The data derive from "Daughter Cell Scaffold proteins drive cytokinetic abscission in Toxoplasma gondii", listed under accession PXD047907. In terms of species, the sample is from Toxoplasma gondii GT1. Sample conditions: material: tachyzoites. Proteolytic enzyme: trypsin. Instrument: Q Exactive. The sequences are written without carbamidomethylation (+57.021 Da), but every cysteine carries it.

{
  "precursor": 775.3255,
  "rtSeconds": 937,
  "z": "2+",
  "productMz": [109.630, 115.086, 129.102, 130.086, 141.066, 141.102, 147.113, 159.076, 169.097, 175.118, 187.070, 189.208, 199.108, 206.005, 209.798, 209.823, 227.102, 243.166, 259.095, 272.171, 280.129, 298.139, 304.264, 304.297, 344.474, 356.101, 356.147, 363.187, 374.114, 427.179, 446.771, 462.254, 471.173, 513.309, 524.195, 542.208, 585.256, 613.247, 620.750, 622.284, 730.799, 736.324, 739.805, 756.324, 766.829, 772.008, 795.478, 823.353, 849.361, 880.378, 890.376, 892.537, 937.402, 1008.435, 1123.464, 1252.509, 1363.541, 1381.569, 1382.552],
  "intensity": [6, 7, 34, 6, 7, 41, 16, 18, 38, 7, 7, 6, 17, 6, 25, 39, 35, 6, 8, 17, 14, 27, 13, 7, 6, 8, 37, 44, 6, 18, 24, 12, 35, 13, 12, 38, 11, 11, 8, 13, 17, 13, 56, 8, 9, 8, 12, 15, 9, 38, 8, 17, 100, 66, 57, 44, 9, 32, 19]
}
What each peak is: y1 = 147.113; y3 = 363.187; y4 = 462.254; y5 = 622.284; y6 = 736.324; y7 = 823.353; y8 = 880.378; y9 = 937.402; y10 = 1008.435; y11 = 1123.464; y12 = 1252.509; y14++ = 739.805; b2 = 169.097; b3 = 298.139; b4 = 427.179; b5 = 542.208; b6 = 613.247; y1-H2O = 129.102; y1-NH3 = 130.086; y13-H2O = 1363.541; y14-H2O++ = 730.799; b3-H2O = 280.129; b5-H2O = 524.195; a2 = 141.102; internal-DA-CO = 159.076; internal-DA = 187.070; internal-PE-CO = 199.108; internal-PE = 227.102; internal-PEE = 356.147; internal-PEED = 471.173
Interpretation: APEEDAGGSNCVSEK 0.99
Formula: C60H96N18O28S; Error: +0.1 ppm; Intensity explained: 72%; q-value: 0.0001; From protein: Corepressor complex CRC230 (TGGT1_305340, S7VWG3); Position in protein: 32-46; Taxon: Toxoplasma gondii; Observed mass: 1548.636 Da; Order not fixed by the main ion series: S13-E14